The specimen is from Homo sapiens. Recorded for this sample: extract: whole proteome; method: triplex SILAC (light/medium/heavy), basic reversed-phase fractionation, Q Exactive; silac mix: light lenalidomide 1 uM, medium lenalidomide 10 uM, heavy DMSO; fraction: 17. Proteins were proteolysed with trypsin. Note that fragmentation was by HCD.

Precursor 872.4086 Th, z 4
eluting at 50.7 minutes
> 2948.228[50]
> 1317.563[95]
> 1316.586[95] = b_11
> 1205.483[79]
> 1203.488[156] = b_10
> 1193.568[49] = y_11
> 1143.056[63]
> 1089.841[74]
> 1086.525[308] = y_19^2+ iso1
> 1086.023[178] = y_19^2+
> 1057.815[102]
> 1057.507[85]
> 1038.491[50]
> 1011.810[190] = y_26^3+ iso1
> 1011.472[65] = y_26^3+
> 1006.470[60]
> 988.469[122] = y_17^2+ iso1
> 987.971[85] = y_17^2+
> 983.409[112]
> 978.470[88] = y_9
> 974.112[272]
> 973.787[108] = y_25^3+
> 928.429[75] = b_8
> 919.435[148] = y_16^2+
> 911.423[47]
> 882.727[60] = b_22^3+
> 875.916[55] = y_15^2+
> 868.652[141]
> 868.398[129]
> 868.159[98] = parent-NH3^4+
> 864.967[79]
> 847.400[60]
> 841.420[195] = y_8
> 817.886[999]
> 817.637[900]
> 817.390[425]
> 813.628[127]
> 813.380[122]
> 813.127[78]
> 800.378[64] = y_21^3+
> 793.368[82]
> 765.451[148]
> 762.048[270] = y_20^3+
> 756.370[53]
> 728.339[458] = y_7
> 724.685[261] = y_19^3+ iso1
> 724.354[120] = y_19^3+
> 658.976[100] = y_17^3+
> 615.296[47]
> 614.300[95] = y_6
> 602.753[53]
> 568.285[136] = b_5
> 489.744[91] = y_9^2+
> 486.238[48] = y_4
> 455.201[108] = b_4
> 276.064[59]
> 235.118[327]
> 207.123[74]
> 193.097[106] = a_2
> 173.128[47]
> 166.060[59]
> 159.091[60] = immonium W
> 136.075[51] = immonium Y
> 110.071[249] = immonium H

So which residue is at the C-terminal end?
R = arginine.

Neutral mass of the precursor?
From (m/z − 1.00728) × 4 we get 3485.605 Da.

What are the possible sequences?
GYPHLC(+57.02)SIC(+57.02)DLPVHSNKEWSQHINGASHSR (near certain)